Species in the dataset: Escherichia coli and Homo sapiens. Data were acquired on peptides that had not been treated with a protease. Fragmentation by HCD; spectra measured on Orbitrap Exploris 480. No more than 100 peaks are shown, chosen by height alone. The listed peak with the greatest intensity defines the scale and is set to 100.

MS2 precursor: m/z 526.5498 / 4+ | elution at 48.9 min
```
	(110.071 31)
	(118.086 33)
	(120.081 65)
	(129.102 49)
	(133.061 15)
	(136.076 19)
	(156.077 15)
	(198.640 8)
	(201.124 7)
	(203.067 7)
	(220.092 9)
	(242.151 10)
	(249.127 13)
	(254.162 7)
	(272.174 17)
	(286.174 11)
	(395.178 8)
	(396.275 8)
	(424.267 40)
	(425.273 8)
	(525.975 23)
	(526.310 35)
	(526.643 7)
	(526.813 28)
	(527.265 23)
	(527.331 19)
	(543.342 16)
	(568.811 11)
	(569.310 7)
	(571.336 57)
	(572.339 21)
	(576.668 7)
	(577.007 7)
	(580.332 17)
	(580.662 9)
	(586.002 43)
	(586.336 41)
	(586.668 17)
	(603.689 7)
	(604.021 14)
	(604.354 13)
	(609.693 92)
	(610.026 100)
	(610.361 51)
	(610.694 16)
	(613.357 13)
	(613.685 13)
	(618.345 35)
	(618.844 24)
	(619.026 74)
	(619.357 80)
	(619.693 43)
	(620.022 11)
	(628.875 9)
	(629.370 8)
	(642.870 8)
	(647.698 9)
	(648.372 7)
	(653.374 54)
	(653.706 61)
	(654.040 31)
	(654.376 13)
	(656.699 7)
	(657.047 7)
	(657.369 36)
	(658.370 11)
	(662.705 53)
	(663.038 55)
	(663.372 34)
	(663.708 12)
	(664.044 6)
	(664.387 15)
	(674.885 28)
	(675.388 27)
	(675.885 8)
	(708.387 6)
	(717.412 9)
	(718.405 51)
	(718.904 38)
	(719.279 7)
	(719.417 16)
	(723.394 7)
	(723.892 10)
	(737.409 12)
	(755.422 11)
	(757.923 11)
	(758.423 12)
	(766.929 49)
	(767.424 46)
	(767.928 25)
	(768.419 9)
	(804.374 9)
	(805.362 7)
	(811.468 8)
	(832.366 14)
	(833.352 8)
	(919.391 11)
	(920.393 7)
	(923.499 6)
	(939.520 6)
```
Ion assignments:
  118.086 y1 +V
  249.127 y2 +M
  923.499 y8
  568.811 y10 2+ +GR
  618.345 y11 2+ +V
  674.885 y12 2+ +I
  718.405 y13 2+ +S
  766.929 y14 2+ +P
  254.162 b2 +PR
  424.267 b4 +AV
  571.336 b5 +F
  286.174 b5 2+
  755.422 b7 +PS
  586.002 b16 3+
  619.026 b17 3+ +V
  662.705 b18 3+ +M
  757.923 y14-H2O 2+
  758.423 y14-NH3 2+
  737.409 b7-H2O
  396.275 a4
  543.342 a5
  201.124 int SI
  110.071 H immonium
  120.081 F immonium
  425.273 b4 isotope
  569.310 y10 2+ isotope
  572.339 b5 isotope
  586.336 b16 3+ isotope
  586.668 b16 3+ 2nd isotope
  618.844 y11 2+ isotope
  619.357 b17 3+ isotope
  619.693 b17 3+ 2nd isotope
  620.022 b17 3+ 3rd isotope
  663.038 b18 3+ isotope
  663.372 b18 3+ 2nd isotope
  663.708 b18 3+ 3rd isotope
  675.388 y12 2+ isotope
  675.885 y12 2+ 2nd isotope
  718.904 y13 2+ isotope
Rank 1: PRAVFPSIVGRPRHQGVMV
Assignment confidence: 99%
Mods: none
Chemical formula: C94H155N31O22S
Calculated mass: 2102.1684 Da
Mass error: +0.8 ppm
Observed mass: 2102.170 Da